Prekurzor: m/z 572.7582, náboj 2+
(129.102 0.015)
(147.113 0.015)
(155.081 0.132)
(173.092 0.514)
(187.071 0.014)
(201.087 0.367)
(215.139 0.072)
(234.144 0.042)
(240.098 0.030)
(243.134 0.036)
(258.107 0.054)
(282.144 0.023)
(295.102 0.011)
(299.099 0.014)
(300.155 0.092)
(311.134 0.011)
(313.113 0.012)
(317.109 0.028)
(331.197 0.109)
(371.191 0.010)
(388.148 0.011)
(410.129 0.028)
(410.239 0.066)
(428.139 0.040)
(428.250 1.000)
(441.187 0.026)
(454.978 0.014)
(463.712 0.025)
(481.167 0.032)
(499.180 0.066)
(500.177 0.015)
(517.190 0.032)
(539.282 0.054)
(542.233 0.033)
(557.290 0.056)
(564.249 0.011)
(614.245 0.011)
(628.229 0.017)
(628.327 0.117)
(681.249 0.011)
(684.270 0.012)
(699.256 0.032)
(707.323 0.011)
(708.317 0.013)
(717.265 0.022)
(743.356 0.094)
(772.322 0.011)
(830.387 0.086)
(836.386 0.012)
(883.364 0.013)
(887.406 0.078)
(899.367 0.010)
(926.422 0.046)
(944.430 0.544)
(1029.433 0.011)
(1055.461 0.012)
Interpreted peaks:
ion	m/z
y1	147.113
y2	234.144
y3	331.197
y4	428.250
y5	557.290
y6	628.327
y7	743.356
y8	830.387
y9	887.406
y10	944.430
b2	201.087
b3	258.107
b6	517.190
b8	717.265
y1-H2O	129.102
y4-H2O	410.239
y5-H2O	539.282
y10-H2O	926.422
y10-H2O^2+	463.712
y11-H2O	1055.461
b3-H2O	240.098
b6-H2O	499.180
b8-H2O	699.256
a2	173.092
parent-NH3^2+	564.249
internal EG	187.071
internal PPS	282.144
internal GGSD	317.109
Putative IDs:
1. AEGGSDAEPPSK (99%)
Chemical formula: C46H73N13O21; Calculated monoisotopic mass: 1143.5044 Da; Mass error: -2.2 ppm; Explained intensity: 83%; Bond coverage: 10 of 11; Observed mass: 1143.502 Da; Order not fixed by the main ion series: A1-E2

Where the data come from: In terms of species, the sample is from Homo sapiens. Precursors were fragmented using HCD.